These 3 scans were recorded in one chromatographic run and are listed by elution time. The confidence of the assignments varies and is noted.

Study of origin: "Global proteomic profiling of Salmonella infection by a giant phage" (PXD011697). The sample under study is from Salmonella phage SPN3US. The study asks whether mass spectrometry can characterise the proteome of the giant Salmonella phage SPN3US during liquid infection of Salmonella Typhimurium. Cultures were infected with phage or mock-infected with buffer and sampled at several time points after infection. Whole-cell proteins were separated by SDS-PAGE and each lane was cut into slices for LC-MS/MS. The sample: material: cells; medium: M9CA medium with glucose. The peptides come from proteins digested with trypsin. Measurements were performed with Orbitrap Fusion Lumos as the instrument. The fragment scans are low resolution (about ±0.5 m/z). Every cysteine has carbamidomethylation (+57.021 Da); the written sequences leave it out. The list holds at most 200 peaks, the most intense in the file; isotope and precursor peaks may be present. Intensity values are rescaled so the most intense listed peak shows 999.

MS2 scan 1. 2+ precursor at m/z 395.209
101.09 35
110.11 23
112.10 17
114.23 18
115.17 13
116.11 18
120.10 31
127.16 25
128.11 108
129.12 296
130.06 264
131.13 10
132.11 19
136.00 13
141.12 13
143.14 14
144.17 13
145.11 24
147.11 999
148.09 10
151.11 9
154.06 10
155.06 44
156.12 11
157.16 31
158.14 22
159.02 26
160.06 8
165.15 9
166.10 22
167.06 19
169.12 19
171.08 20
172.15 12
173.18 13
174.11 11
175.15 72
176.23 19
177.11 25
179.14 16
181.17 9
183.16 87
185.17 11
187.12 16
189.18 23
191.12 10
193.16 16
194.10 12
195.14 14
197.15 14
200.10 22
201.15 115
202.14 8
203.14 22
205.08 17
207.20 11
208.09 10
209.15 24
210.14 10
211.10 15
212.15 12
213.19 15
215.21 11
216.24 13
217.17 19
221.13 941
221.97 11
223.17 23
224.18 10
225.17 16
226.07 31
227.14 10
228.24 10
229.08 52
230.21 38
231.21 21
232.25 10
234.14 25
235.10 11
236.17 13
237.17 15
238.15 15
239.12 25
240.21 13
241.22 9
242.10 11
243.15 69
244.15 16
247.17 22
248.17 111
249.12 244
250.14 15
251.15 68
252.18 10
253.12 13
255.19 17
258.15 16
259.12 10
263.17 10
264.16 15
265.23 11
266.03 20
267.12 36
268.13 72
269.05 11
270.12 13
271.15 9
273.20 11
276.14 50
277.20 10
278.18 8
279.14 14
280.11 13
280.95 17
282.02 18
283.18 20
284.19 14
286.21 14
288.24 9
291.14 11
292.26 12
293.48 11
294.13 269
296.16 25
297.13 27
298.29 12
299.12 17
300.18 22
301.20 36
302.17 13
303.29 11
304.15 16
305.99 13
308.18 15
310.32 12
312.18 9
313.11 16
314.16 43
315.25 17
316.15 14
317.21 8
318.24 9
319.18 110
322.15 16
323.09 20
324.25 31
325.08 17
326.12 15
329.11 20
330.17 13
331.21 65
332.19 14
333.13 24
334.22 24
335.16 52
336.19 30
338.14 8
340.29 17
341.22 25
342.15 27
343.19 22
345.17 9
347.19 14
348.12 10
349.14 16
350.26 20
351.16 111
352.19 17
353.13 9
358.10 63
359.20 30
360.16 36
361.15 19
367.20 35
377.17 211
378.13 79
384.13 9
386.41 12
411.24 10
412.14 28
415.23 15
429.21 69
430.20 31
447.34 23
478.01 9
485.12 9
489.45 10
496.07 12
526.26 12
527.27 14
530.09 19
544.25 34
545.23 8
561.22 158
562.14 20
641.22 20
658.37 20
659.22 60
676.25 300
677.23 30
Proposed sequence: LDNQATK 0.95
Calculated mass: 788.4028 Da | Intensity explained: 29%
Annotated peaks:
- y1, 147.11
- y6, 676.25
- y1-H2O, 129.12
- y5, 561.22
- a2, 201.15
- y2, 248.17
- y3, 319.18
- y4-H2O, 429.21
- b2, 229.08
- y3-H2O, 301.20
- y5-NH3, 544.25
- y6 isotope, 677.23
- y5 isotope, 562.14
- y5-NH3 isotope, 545.23

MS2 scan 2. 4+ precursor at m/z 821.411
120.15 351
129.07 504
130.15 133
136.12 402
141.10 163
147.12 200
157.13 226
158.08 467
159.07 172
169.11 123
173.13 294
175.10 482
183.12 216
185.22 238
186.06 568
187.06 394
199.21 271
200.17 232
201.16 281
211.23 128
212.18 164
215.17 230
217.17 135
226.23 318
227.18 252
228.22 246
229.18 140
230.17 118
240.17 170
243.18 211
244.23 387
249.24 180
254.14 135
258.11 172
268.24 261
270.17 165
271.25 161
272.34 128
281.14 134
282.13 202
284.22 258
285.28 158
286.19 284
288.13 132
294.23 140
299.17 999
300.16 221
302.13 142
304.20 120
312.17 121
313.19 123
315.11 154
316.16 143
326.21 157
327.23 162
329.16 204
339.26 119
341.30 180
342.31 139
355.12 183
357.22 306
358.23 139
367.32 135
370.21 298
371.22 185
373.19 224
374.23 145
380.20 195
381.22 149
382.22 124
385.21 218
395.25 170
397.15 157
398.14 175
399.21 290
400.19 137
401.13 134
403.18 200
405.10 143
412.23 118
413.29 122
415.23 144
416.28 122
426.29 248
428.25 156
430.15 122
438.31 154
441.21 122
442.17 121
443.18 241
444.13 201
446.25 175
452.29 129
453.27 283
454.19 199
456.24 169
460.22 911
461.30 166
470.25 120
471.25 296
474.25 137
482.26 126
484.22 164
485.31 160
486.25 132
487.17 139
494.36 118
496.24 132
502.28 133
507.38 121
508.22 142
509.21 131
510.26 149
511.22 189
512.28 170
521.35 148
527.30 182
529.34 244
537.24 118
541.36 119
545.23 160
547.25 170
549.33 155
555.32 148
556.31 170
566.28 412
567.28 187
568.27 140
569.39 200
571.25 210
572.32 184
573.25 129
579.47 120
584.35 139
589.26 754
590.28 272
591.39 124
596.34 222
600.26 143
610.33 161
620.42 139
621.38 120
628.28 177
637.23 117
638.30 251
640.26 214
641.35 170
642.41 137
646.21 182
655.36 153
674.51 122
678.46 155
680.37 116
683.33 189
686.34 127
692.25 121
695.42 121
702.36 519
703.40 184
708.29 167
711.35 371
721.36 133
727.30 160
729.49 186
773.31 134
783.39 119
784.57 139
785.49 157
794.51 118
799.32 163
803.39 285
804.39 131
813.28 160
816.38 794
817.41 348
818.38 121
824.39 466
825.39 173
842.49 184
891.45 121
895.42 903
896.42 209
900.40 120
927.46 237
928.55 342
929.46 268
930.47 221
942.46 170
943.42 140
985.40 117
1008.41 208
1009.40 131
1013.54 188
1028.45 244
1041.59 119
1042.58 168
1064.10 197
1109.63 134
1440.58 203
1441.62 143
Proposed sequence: no reliable match

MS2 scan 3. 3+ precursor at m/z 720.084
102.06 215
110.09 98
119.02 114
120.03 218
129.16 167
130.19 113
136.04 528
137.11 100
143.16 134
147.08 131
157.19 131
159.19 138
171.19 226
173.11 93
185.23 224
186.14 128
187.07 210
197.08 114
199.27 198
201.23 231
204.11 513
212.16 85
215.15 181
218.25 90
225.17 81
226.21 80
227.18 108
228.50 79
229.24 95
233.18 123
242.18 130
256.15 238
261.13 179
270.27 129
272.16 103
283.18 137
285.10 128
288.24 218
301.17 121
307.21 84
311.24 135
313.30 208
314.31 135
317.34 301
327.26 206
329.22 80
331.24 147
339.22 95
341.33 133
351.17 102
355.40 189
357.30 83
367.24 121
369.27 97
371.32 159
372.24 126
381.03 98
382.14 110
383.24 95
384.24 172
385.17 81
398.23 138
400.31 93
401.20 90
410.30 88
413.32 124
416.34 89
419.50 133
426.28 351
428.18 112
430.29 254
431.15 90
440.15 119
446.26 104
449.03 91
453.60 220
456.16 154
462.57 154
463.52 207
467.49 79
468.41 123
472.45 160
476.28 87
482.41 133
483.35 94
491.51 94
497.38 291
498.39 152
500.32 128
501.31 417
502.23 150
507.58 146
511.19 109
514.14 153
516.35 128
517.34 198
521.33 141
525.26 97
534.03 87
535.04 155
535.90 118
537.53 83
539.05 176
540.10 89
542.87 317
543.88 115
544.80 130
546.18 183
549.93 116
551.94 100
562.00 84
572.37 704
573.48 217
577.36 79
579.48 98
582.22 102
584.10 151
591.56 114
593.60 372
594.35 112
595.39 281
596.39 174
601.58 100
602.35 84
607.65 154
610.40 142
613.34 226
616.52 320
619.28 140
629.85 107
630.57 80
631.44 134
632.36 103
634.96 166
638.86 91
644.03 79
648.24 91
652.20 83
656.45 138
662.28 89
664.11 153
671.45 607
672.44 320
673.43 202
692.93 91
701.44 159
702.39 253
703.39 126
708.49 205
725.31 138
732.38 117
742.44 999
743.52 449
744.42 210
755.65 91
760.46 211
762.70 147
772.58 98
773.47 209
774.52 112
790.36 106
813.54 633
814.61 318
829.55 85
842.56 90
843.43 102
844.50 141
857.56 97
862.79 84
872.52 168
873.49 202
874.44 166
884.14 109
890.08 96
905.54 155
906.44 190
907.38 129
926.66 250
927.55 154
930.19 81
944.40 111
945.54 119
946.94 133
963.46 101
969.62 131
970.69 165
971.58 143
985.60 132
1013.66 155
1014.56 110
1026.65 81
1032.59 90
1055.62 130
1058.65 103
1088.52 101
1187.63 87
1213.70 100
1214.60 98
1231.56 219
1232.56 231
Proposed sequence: unassigned